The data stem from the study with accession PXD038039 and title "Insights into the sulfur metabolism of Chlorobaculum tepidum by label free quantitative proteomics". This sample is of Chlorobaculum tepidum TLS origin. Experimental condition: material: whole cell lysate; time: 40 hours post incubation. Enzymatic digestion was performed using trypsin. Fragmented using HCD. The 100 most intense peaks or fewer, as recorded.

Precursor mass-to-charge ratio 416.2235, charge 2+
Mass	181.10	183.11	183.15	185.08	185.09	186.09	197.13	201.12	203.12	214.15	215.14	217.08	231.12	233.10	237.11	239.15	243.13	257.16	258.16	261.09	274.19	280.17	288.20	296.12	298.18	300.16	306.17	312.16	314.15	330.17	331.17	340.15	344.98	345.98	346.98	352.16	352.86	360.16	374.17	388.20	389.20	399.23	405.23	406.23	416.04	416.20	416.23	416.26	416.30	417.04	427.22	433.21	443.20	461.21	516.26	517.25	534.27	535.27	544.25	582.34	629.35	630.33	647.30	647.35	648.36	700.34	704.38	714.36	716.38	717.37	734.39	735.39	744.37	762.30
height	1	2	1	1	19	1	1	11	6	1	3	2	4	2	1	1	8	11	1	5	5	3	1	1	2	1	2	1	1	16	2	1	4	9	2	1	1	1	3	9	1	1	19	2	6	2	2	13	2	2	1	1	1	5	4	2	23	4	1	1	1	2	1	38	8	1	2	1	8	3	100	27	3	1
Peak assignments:
- 183.11: internal SL-H2O
- 185.09: b2
- 186.09: b2 isotope
- 201.12: internal SL
- 203.12: internal MV-CO
- 215.14: internal LE-CO
- 231.12: internal MV
- 233.10: internal EM-CO
- 243.13: internal LE
- 257.16: y2-NH3
- 258.16: y2-NH3 isotope
- 261.09: internal EM
- 274.19: y2
- 280.17: b3-H2O
- 298.18: b3
- 312.16: internal SLE-H2O
- 330.17: internal SLE
- 331.17: internal SLE isotope
- 360.16: internal EMV
- 374.17: internal LEM
- 388.20: y3-NH3
- 389.20: y3-NH3 isotope
- 405.23: y3
- 406.23: y3 isotope
- 416.23: p++
- 427.22: b4
- 461.21: internal SLEM
- 516.26: y4-H2O
- 517.25: y4-NH3
- 534.27: y4
- 535.27: y4 isotope
- 629.35: y5-H2O
- 630.33: y5-NH3
- 647.35: y5
- 648.36: y5 isotope
- 716.38: y6-H2O
- 734.39: y6
- 735.39: y6 isotope
Best match: PSLEMVR
Certainty: very strong, 99%
Intensity explained: 84%
Bond coverage: 5 of 6
Protein's organism: Chlorobaculum tepidum
Cleavage: one end was not made by the enzyme
Residues whose order the peaks leave open: V6-R7